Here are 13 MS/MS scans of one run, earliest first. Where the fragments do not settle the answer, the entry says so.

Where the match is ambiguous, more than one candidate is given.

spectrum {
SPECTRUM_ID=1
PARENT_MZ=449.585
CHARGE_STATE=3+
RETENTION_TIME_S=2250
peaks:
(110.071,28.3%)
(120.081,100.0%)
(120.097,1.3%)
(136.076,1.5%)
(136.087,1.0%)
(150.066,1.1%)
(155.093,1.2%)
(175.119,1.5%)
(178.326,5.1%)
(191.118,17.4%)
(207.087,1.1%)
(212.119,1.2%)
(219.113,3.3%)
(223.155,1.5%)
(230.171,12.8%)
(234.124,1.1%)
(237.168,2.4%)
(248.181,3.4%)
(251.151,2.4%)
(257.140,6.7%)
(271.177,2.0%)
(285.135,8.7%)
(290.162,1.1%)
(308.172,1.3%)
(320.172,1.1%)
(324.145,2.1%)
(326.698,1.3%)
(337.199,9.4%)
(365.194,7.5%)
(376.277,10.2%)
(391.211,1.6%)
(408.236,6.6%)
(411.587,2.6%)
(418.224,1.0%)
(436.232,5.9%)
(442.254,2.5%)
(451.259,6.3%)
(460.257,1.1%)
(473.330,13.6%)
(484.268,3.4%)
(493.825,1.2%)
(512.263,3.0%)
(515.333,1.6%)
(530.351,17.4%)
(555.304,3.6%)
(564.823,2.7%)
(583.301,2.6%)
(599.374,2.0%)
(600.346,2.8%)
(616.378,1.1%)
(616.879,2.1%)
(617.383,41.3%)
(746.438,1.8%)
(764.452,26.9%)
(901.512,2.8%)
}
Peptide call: unidentified

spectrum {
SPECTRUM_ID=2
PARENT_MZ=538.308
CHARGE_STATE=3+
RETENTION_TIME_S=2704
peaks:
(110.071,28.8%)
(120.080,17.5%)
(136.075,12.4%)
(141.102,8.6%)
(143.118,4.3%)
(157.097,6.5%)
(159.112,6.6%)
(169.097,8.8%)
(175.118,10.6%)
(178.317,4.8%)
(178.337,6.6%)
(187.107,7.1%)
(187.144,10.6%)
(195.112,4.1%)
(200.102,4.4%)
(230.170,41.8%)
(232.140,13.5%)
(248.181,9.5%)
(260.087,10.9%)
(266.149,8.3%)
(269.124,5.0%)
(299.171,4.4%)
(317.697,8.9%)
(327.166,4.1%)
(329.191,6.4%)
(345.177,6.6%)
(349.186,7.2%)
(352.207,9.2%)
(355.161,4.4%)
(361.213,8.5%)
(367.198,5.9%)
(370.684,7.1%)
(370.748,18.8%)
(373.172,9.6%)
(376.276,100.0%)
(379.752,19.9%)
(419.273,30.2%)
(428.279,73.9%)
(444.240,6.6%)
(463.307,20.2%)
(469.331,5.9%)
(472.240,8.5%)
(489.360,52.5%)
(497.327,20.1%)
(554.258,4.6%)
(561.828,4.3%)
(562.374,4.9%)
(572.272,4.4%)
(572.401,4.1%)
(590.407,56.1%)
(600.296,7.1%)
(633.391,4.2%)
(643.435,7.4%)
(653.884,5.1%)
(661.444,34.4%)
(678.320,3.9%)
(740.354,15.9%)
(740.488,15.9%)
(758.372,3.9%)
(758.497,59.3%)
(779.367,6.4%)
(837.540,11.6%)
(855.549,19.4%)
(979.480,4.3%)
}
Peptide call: VSDGLQASPPATLK(tmt)
Estimated confidence: confident
Close rivals: none in contention
Organism: Homo sapiens | Residues whose order the peaks leave open: V1-S2, D3-L5, A7-S8
Identified fragments:
159.112 a2
169.097 b2-H2O
187.107 b2
195.112 internal PP
200.102 internal QA
230.170 cleaved tag
260.087 internal SDG
266.149 internal PPA
299.171 internal GLQ
367.198 internal PPAT
370.748 y5-H2O++
373.172 internal SDGL
376.276 y1
379.752 y5++
419.273 y6-H2O++
428.279 y6++
472.240 b5
489.360 y2
572.401 y3-H2O
590.407 y3
600.296 b6
643.435 y4-H2O
661.444 y4
740.354 b8-H2O
740.488 y5-H2O
758.372 b8
758.497 y5
837.540 y6-H2O
855.549 y6

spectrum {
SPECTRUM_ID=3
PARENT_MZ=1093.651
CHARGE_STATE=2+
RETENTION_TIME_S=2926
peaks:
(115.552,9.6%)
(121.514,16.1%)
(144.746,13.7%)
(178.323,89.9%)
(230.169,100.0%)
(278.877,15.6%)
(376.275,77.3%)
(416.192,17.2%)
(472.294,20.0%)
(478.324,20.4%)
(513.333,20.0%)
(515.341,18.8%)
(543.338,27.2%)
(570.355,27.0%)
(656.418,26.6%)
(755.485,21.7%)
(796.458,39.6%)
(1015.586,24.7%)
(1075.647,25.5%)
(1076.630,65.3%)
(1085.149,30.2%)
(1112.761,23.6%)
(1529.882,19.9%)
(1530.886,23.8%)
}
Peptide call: (tmt)-IEAIVK(tmt)NYPEGHK(tmt) selected as M+1
Estimated confidence: confident
Close rivals: none in contention
Organism: Homo sapiens | Residues whose order the peaks leave open: I1-E2, K6-Y8, P9-E10
Identified fragments:
230.169 cleaved tag
376.275 y1
472.294 b2
513.333 y2
515.341 a3
543.338 b3
570.355 y3
656.418 b4
755.485 b5
796.458 y5
1529.882 y9
1530.886 y9 isotope

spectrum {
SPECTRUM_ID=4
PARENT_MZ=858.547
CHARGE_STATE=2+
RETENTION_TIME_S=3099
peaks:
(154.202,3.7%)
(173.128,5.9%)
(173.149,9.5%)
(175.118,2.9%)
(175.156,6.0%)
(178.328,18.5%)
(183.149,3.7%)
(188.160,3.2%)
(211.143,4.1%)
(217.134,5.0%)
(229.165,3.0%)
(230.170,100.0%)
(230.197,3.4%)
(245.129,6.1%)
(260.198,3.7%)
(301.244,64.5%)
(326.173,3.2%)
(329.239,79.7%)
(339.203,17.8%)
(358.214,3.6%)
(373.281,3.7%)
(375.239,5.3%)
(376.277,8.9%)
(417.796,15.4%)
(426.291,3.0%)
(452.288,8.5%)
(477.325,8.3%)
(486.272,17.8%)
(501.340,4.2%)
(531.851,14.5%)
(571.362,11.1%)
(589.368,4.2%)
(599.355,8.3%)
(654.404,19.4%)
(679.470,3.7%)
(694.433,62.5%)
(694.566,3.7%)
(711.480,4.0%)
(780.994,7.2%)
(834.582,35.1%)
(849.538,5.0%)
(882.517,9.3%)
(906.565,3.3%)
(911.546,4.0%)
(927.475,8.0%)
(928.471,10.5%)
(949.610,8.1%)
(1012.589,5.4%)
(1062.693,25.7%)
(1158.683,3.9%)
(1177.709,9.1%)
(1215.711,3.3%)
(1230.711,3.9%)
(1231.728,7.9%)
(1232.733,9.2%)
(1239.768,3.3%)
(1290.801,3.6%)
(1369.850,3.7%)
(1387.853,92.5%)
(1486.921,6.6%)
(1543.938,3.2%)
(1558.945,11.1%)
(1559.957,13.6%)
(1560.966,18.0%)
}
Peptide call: (tmt)-VPIDIDK(tmt)TK(tmt)
Estimated confidence: confident
Close rivals: none in contention
Organism: Homo sapiens | Residues whose order the peaks leave open: none
Identified fragments:
183.149 internal PI-CO
211.143 internal PI
230.170 cleaved tag
301.244 a1
326.173 internal PID
329.239 b1
376.277 y1
426.291 b2
477.325 y2
531.851 y5++
589.368 y6++
654.404 b4
694.433 y8++
834.582 y3
849.538 parent-H2O++
882.517 b6
911.546 internal PIDIDK(tmt)
949.610 y4
1062.693 y5
1177.709 y6
1239.768 b7
1290.801 y7
1369.850 y8-H2O
1387.853 y8

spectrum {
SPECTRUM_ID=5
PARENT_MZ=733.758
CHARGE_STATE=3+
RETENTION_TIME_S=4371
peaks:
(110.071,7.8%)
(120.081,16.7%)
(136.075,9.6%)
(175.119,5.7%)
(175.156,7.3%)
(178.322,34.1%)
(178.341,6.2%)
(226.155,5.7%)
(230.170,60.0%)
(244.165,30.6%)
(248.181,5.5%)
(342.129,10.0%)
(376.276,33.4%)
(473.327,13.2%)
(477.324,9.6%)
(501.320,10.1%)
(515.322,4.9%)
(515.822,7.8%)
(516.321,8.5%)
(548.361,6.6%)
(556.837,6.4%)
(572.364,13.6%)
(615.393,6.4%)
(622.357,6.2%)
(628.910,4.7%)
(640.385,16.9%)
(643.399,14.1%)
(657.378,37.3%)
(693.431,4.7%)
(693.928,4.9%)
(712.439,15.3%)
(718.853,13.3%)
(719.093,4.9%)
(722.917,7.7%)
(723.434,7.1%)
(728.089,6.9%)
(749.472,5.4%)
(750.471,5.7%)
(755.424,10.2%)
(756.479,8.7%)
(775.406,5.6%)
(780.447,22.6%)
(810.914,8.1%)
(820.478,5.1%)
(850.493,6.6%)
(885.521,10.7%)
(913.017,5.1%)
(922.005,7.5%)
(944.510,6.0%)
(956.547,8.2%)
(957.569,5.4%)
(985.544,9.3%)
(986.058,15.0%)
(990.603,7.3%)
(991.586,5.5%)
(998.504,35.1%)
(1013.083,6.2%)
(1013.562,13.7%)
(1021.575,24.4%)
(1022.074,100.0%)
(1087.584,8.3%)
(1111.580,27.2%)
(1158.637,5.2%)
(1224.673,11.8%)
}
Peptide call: (tmt)-K(lac)AAALEAMK(tmt)DYTK(tmt)
Estimated confidence: leaning
Close rivals: none in contention
Identified fragments:
136.075 imm. Y
230.170 cleaved tag
376.276 y1
473.327 a2
477.324 y2
501.320 b2
556.837 y5++
572.364 b3
622.357 y6++
640.385 y3
643.399 b4
728.089 parent-NH3+++
755.424 y4
756.479 b5
780.447 b10++
885.521 b6
956.547 b7
1087.584 b8

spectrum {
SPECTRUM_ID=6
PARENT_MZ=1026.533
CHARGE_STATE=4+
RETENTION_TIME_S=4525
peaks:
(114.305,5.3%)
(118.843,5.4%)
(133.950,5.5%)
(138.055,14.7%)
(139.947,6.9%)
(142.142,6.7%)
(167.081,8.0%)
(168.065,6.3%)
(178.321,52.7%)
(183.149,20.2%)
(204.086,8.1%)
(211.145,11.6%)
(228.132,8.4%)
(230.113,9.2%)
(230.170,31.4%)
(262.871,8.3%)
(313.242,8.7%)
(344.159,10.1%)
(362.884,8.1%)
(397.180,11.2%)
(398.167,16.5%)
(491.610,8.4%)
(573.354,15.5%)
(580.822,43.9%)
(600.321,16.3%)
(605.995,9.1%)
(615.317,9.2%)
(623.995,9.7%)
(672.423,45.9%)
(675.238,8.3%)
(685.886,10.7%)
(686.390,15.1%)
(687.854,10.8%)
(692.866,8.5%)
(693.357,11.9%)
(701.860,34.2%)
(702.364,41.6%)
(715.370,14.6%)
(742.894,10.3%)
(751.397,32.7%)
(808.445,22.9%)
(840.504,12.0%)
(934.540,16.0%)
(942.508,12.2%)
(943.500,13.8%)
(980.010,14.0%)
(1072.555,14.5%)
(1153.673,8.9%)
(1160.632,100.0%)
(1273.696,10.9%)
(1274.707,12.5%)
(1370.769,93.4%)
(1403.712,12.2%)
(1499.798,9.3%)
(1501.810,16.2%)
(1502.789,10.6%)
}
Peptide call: VGGTK(tmt)PAGGDFGEVLNSAANASATTTEPLPEK(tmt)TQESL
Estimated confidence: fairly confident
Close rivals: none in contention
Organism: Homo sapiens | Residues whose order the peaks leave open: V1-K5, P6-A7, G8-E13, L15-T26, P28-L29, P30-E31, K32-L37
Identified fragments:
183.149 internal PL-CO
211.145 internal PL
228.132 internal LN
230.113 internal TQ
230.170 cleaved tag
398.167 internal PAGGD
573.354 internal GGTK(tmt)
580.822 y8++
600.321 b11-NH3++
672.423 b5
685.886 y10++
686.390 y10++ isotope
692.866 b13-H2O++
693.357 b13-NH3++
701.860 b13++
702.364 b13++ isotope
742.894 b14-NH3++
751.397 b14++
840.504 b7
934.540 y6
942.508 internal PEK(tmt)TQE
1160.632 y8
1370.769 y10
1499.798 y11

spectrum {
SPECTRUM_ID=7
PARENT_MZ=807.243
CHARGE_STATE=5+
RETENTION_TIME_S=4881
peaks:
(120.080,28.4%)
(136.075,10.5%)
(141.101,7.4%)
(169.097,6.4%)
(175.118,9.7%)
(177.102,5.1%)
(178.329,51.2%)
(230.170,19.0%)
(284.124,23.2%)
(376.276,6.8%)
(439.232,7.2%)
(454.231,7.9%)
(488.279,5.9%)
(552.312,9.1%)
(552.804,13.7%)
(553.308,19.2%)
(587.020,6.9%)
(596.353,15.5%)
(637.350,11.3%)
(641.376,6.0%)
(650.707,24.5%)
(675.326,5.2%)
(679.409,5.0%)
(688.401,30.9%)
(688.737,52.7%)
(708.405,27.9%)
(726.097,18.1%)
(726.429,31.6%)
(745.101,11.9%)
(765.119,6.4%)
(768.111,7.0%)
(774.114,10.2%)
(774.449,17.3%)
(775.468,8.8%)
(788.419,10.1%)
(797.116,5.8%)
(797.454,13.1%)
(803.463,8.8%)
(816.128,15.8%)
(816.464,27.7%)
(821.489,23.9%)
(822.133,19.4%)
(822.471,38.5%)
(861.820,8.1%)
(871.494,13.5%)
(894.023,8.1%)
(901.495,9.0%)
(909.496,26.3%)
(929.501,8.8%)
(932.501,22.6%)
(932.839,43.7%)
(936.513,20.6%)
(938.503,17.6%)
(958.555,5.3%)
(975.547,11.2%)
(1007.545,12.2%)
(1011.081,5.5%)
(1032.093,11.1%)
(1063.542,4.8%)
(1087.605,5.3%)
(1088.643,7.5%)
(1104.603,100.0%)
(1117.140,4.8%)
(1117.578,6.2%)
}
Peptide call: (tmt)-YHEK(tmt)AADK(tmt)GVYIIGSSGFDSIPADLGVIYTR selected as M+2
Estimated confidence: confident
Close rivals: none in contention
Organism: Homo sapiens | Residues whose order the peaks leave open: Y1-D7, K8-V10, S16-G17, F18-D19, G26-V27, Y29-T30
Identified fragments:
120.080 imm. F
136.075 imm. Y
141.101 internal PA-CO
169.097 internal PA
175.118 y1
230.170 cleaved tag
284.124 internal PAD
439.232 y3
454.231 internal PADLG
552.312 y4
552.804 y10++
553.308 y10++ isotope
596.353 b10+++
637.350 b7++
650.707 b11+++
688.401 b12+++
688.737 b12+++ isotope
708.405 y6
726.097 b13+++
726.429 b13+++ isotope
745.101 b14+++
774.114 b15+++
774.449 b15+++ isotope
821.489 y7
822.133 b17+++
822.471 b17+++ isotope
894.023 b10++
909.496 b19+++
936.513 y8
938.503 b20+++
975.547 b11++
1007.545 y9
1032.093 b12++
1088.643 b13++
1104.603 y10
1117.140 b14++

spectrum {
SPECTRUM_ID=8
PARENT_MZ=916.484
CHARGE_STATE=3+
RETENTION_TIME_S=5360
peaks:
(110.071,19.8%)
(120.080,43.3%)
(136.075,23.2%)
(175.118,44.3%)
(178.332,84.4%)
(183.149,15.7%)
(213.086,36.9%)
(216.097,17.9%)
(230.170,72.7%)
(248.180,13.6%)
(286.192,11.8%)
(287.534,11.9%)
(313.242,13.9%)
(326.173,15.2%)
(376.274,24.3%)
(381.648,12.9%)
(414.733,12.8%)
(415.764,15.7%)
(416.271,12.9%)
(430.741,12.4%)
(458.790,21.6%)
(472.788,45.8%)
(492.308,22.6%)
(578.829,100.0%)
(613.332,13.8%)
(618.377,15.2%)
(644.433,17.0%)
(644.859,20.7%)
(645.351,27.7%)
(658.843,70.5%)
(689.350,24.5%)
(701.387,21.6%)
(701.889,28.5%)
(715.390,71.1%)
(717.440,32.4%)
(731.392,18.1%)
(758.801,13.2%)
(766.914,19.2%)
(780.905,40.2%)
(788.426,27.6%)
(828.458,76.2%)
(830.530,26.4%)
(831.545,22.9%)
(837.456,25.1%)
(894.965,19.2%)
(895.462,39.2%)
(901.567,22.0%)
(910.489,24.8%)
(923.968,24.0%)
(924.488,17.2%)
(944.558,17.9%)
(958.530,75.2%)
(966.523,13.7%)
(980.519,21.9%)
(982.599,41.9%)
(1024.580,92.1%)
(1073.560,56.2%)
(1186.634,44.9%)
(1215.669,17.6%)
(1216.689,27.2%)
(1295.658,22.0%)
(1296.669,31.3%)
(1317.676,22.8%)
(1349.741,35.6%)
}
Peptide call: (tmt)-GK(tmt)WNPDC(cam)LMIDGLVSQLGER selected as M+1
Estimated confidence: confident
Close rivals: none in contention
Organism: Homo sapiens | Residues whose order the peaks leave open: G1-W3, P5-D6, G12-L13, S15-E19
Identified fragments:
175.118 y1
213.086 internal PD
216.097 internal SQ
230.170 cleaved tag
415.764 b3++
472.788 b4++
578.829 b6++
658.843 b7++
689.350 y6
715.390 b8++
780.905 b9++
788.426 y7
828.458 b10-H2O++
830.530 b3
837.456 b10++
894.965 b11++
895.462 b11++ isotope
910.489 parent-NH3+++
944.558 b4
958.530 y9
1024.580 b5-NH3
1073.560 y10
1186.634 y11
1317.676 y12

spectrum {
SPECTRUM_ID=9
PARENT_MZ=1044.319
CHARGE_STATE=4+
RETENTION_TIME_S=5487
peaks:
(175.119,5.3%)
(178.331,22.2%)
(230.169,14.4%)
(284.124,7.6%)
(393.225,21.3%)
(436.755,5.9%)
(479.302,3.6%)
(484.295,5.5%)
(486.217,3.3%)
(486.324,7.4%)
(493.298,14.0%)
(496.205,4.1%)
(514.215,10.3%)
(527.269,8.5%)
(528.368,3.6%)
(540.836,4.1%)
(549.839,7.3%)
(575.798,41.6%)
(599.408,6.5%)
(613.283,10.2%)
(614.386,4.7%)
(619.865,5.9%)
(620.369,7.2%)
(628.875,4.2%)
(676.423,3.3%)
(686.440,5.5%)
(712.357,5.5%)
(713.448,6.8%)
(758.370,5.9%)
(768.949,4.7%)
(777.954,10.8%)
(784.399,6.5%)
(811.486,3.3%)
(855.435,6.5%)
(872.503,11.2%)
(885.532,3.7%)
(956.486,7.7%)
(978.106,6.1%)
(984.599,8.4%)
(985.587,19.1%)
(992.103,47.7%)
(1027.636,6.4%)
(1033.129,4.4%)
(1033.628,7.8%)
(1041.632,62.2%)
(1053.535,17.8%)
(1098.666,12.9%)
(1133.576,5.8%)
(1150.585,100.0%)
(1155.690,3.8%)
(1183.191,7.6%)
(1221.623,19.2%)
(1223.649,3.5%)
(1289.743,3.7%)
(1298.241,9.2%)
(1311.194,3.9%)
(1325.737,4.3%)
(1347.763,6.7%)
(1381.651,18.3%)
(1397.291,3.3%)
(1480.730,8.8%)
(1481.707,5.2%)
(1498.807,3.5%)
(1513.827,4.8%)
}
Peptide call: (tmt)-KQSLGELIGTLNAAK(tmt)VPADTEVVC(cam)APPTAYIDFAR
Estimated confidence: tentative
Close rivals: K(tmt)QSLGELIGTLNAAK(tmt)VPADTEVVC(cam)APPTAYIDFAR (tentative)
Same sequence; the site is what is uncertain.
Organism: Homo sapiens
Identified fragments, taking the likeliest candidate:
175.119 y1
230.169 cleaved tag
284.124 internal PAD
393.225 y3
436.755 b6++
484.295 b7-H2O++
486.324 b2
493.298 b7++
514.215 internal PADTE
527.269 y9++
528.368 internal AK(tmt)V
540.836 b8-H2O++
549.839 b8++
575.798 y10++
599.408 internal AAK(tmt)V
613.283 internal PADTEV
619.865 b10-H2O++
620.369 b10-H2O++ isotope
628.875 b10++
686.440 b4
768.949 b13-H2O++
777.954 b13++
784.399 y6
855.435 y7
872.503 b6
956.486 y8
985.587 b7
992.103 b15++
1033.129 b16-NH3++
1033.628 b16-NH3++ isotope
1041.632 b16++
1053.535 y9
1098.666 b8
1150.585 y10
1155.690 b9
1183.191 b19++
1221.623 y11
1298.241 b21++
1347.763 b22++
1381.651 y12
1480.730 y13

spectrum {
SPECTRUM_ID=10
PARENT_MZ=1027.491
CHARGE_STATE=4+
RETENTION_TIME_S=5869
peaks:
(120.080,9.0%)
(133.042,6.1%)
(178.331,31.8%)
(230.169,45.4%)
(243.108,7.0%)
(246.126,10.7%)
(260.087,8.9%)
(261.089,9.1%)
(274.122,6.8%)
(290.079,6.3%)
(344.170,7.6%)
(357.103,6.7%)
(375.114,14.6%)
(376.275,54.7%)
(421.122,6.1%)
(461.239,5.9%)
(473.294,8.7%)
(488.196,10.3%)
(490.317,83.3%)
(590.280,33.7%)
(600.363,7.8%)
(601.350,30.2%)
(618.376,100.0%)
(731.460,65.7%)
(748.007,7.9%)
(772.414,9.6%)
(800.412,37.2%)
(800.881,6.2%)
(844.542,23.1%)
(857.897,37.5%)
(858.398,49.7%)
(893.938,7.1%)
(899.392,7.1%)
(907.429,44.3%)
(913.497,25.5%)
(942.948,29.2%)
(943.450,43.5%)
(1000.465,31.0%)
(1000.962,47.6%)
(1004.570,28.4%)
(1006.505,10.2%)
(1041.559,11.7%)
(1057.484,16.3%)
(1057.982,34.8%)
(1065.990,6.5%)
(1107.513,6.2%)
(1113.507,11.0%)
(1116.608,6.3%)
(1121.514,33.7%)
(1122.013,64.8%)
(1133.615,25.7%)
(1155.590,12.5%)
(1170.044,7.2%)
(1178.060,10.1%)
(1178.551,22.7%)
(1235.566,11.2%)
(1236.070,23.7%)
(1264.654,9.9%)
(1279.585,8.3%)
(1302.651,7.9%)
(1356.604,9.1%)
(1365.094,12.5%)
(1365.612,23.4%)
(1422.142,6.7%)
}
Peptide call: (tmt)-AC(cam)EPIIQNFC(cam)HDVADNQIDSGDLMEC(cam)LIQNK(tmt) selected as M+1
Estimated confidence: leaning
Close rivals: (tmt)-AC(cam)EPIIQNFC(cam)HDVADN(deam)QIDSGDLMEC(cam)LIQNK(tmt) (doubtful)
Either deamidation, or the instrument picked a heavier isotope.
Identified fragments, taking the likeliest candidate:
120.080 imm. F
133.042 imm. C(cam)
230.169 cleaved tag
243.108 internal QN
246.126 internal C(cam)L-CO
260.087 internal DSG
261.089 internal ME
274.122 internal C(cam)L
290.079 internal C(cam)E
375.114 internal DSGD
376.275 y1
421.122 internal MEC(cam)
461.239 b2
473.294 y2-NH3
490.317 y2
590.280 b3
600.363 y3-H2O
601.350 y3-NH3
618.376 y3
731.460 y4
800.412 b5
844.542 y5
857.897 b12++
858.398 b12++ isotope
907.429 b13++
913.497 b6
942.948 b14++
943.450 b14++ isotope
1000.465 b15++
1000.962 b15++ isotope
1004.570 y6
1041.559 b7
1057.484 b16++
1057.982 b16++ isotope
1121.514 b17++
1122.013 b17++ isotope
1133.615 y7
1155.590 b8
1178.060 b18++
1235.566 b19++
1236.070 b19++ isotope
1264.654 y8
1356.604 b22-NH3++
1365.094 b22++

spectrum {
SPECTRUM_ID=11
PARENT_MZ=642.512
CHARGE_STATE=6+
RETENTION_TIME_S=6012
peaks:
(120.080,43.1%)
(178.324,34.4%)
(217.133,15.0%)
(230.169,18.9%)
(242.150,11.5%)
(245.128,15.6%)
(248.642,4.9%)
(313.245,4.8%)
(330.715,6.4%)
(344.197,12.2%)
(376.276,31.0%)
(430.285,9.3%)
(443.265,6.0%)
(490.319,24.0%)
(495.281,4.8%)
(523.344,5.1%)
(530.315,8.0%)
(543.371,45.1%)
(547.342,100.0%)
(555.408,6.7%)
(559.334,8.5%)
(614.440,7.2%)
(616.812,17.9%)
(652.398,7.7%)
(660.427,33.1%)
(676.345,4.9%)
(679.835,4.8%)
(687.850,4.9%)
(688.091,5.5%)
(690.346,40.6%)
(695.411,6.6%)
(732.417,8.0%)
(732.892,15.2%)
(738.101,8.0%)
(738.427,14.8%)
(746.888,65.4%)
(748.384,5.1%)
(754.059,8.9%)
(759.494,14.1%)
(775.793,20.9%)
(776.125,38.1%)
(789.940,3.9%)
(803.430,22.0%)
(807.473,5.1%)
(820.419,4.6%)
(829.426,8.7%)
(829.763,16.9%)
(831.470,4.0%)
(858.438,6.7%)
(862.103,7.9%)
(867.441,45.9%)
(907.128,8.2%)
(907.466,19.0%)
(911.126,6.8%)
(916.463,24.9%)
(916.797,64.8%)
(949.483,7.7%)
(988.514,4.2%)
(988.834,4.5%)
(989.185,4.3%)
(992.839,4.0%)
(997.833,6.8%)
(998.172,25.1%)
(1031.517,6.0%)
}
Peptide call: (tmt)-TLDSWRDEFLIQASPRDPENFPFVVLGNK(tmt) selected as M+1
Estimated confidence: confident
Close rivals: none in contention
Organism: Homo sapiens | Residues whose order the peaks leave open: T1-D3, S4-E8, Q12-D17, P18-E19, N20-F21, P22-F23
Identified fragments:
120.080 imm. F
217.133 internal FP-CO
230.169 cleaved tag
242.150 internal IQ
245.128 internal FP
330.715 y4++
344.197 internal PFV
376.276 y1
443.265 internal PFVV
490.319 y2
530.315 y3-NH3
547.342 y3
559.334 b3
616.812 b8++
660.427 y4
690.346 b9++
746.888 b10++
754.059 b17+++
759.494 y5
803.430 b11++
829.426 b19+++
829.763 b19+++ isotope
916.463 b21+++
916.797 b21+++ isotope
997.833 b23+++
998.172 b23+++ isotope

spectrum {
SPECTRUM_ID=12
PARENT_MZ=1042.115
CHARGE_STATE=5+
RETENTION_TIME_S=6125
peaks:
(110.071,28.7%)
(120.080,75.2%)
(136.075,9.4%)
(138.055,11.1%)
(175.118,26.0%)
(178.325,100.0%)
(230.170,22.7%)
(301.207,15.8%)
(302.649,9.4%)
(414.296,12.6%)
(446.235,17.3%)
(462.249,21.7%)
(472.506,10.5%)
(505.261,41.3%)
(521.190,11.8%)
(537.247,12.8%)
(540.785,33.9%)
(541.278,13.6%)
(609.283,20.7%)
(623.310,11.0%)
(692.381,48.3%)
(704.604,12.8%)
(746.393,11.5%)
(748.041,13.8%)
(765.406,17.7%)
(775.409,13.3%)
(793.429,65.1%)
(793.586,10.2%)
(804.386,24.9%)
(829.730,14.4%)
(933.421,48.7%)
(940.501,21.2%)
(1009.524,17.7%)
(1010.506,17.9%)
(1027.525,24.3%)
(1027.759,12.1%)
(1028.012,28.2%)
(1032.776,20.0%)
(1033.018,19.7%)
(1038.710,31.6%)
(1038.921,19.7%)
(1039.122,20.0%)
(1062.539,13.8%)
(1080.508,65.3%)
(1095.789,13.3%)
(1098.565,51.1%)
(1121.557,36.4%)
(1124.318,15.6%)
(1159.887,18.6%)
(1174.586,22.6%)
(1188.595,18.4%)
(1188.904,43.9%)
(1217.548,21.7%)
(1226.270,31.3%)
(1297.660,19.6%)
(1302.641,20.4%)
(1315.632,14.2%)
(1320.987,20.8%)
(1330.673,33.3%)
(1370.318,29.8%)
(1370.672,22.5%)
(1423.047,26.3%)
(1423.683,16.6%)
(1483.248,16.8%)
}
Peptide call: (tmt)-ALYDTFSAFGNILSC(cam)K(tmt)VVC(cam)DEN(deam)GSK(tmt)GYGFVHFETQEAAER selected as M+1
Estimated confidence: fairly confident
Close rivals: none in contention
Organism: Homo sapiens | Residues whose order the peaks leave open: Y3-D4, N11-I12, L13-N22, G23-V30, T34-E36, A37-E39
Identified fragments:
110.071 imm. H
120.080 imm. F
136.075 imm. Y
175.118 y1
230.170 cleaved tag
301.207 b1
414.296 b2
446.235 y4
609.283 y10++
692.381 b4
748.041 y18+++
775.409 b5-H2O
793.429 b5
804.386 y7
933.421 y8
940.501 b6
1009.524 b7-H2O
1027.525 b7
1080.508 y9
1098.565 b8
1121.557 y18++
1217.548 y10
1226.270 y28+++
1302.641 b10
1320.987 y31+++

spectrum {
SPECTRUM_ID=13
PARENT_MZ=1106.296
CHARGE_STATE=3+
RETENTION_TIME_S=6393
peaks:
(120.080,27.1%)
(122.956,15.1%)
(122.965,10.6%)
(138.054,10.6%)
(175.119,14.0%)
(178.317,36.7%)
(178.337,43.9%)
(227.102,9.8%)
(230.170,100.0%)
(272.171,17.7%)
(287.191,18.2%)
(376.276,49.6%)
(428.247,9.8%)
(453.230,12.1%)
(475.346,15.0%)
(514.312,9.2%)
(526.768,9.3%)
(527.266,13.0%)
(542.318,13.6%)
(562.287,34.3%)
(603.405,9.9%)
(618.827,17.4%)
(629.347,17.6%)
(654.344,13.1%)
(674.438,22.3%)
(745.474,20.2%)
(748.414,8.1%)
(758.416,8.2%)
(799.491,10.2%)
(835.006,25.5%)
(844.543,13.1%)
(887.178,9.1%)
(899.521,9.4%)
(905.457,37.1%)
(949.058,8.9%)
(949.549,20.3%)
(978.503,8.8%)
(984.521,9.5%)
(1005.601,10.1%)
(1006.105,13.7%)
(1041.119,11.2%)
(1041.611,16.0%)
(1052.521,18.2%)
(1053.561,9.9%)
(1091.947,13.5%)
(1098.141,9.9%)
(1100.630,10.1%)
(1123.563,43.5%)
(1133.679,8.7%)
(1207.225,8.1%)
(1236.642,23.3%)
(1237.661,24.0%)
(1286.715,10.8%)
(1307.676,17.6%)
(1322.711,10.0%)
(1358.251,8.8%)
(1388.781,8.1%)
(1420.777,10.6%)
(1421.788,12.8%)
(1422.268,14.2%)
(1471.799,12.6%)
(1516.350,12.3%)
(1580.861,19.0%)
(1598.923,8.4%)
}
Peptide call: (tmt)-GPGTSFEFALAIVEALN(-nh3)GK(tmt)EVAAQVK(tmt)
Estimated confidence: leaning
Close rivals: none in contention
Identified fragments:
120.080 imm. F
230.170 cleaved tag
287.191 b1
376.276 y1
475.346 y2
542.318 b4
603.405 y3
629.347 b5
674.438 y4
745.474 y5
758.416 b6-H2O
799.491 y11++
835.006 y12++
844.543 y6
899.521 y13++
905.457 b7
949.058 y14++
1005.601 y15++
1006.105 y15++ isotope
1041.119 y16++
1052.521 b8
1100.630 parent-NH3+++
1123.563 b9
1236.642 b10
1286.715 b21++
1307.676 b11
1420.777 b12
1421.788 b24++

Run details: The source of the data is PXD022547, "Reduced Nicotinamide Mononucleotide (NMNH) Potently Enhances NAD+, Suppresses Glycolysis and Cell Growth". The sample derives from Homo sapiens. Sample conditions: material: cultured cells. The protease used was trypsin. Fragmentation was carried out by HCD, with Orbitrap Fusion Lumos as the instrument.